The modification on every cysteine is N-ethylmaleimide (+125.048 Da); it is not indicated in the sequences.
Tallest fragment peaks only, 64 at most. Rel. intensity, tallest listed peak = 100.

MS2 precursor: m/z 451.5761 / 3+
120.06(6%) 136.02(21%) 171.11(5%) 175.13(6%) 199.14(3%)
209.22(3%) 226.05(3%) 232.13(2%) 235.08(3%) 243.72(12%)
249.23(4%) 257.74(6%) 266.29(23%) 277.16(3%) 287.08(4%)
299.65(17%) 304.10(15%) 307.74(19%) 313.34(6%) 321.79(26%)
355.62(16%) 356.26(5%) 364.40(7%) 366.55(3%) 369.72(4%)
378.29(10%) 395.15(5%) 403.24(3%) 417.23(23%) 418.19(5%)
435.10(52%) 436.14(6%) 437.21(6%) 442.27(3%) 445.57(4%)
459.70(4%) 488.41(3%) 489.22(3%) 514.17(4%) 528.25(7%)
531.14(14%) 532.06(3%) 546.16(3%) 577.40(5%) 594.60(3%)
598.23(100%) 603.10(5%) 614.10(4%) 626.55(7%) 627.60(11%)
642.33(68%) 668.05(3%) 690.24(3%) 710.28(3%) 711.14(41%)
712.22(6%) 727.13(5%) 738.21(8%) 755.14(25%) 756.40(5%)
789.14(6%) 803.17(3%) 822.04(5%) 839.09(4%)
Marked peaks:
Y immonium	136.02
y1	175.13
y4^2	299.65
y2 or b2	304.10
b5^2	321.79
y5^2	356.26
b6^2	378.29
b3	417.23
y3	435.10
y3+i	436.14
b4	514.17
y4	598.23
b5	642.33
y5	711.14
y5+i	712.22
Shortlist: {"FRLPQLYMER": 0.99}
Modified residues: none
Formula: C62H97N17O15S
Intensity explained: 57%
Cleavages seen: 6 of 9
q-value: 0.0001
Residues whose order the peaks leave open: F1-L3, M8-E9

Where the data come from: Protein cleavage by trypsin. The instrument in this experiment was Orbitrap Fusion Lumos; ions were fragmented by HCD. Fragment m/z values are accurate only to about 0.5.